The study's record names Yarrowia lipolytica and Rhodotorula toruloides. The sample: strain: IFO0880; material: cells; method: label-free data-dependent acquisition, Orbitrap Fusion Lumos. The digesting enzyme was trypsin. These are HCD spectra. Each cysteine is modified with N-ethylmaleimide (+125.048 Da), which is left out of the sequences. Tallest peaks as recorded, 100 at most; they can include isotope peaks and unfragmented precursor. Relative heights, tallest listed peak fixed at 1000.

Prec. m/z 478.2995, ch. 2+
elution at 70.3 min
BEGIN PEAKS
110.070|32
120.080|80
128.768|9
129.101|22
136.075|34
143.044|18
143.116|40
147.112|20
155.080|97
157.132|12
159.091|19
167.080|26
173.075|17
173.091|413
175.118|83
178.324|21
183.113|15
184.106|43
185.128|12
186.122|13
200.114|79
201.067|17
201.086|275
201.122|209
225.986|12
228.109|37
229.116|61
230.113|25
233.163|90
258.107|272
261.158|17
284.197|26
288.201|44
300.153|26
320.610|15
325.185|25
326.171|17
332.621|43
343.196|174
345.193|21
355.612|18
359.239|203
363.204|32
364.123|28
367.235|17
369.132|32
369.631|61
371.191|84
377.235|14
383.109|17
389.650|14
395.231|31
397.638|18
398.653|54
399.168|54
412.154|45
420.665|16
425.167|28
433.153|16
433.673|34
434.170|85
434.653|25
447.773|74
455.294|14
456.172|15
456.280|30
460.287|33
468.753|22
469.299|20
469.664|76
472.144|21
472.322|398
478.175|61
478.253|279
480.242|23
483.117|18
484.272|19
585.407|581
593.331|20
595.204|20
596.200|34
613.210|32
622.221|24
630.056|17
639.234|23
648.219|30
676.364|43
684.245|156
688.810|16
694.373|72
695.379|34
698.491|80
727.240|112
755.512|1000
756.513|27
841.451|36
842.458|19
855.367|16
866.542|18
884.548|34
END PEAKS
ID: AEGLLLALR [confident]
Elemental formula: C43H78N12O12
Calculated mass: 954.5862 Da
Precursor mass error: -1.8 ppm
Share of listed intensity explained: 55%
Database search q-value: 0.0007
Measured neutral mass: 954.584 Da
Order taken from the database: none
Identified fragments:
175.12	y1 +R
288.20	y2 +L
359.24	y3 +A
472.32	y4 +L
585.41	y5 +L
698.49	y6 +L
755.51	y7 +G
884.55	y8 +E
201.09	b2 +AE
258.11	b3 +G
371.19	b4 +L
484.27	b5 +L
455.29	y4-NH3
866.54	y8-H2O
173.09	a2
230.11	a3
343.20	a4
456.28	a5
469.30	parent-H2O^2+
157.13	LA-CO internal
185.13	LA internal
284.20	GLL internal
300.15	EGL internal
756.51	y7 isotope